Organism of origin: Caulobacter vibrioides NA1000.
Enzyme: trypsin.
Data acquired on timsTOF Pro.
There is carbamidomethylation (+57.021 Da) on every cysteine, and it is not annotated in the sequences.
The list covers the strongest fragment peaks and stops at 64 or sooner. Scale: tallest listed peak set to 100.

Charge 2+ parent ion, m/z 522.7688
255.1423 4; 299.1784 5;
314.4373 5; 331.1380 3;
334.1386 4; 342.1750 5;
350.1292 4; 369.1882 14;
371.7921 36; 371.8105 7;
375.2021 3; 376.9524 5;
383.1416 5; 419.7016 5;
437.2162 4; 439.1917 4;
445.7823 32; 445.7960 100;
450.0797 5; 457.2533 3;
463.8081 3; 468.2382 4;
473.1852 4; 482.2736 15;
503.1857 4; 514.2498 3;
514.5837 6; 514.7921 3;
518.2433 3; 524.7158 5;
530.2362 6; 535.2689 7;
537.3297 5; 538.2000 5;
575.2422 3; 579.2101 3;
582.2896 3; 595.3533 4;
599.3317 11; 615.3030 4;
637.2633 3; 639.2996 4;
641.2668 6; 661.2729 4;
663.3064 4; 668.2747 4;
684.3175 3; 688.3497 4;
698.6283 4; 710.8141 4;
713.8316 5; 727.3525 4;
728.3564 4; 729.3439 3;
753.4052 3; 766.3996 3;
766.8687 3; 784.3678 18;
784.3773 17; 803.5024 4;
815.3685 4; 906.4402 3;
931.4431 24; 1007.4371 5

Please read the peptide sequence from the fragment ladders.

With a charge of 2+, the precursor at m/z 522.7688 amounts to 1043.523 Da as a neutral molecule.

For the y series, read from the C-terminus and start from water plus a proton (19.018):
y2 255.1423: +236.1245 = a gap (could be H + V, in either order)
y(n) 369.1882: +114.0459 = a gap consistent with N, or G + G
y(n) 482.2736: +113.0854 = L/I
y(n) 727.3525: +245.0789 = a gap (could be M + N, in either order)
y(n) 784.3773: +57.0248 = G
y(n) 931.4431: +147.0658 = F
Subtract the last y ion from the whole peptide (MH+): 113.09 = L/I

Result: LFG{245.0789}L{114.0459}{236.1245}, incomplete where a mass is shown. Leu and Ile weigh the same, so both are written L.

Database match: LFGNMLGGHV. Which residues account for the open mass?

Gap 245.0789 -> NM (245.083)
Gap 114.0459 -> GG (114.043)
Gap 236.1245 -> HV (236.127)
Whole peptide: calculated 1043.522 Da, measured 1043.523.

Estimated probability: 99%
Interpreted peaks: [(255.1423, "y(2)"), (369.1882, "y(4)"), (482.2736, "y(5)"), (514.2498, "prec-NH3 2+"), (727.3525, "y(7)"), (784.3773, "y(8)"), (931.4431, "y(9)")]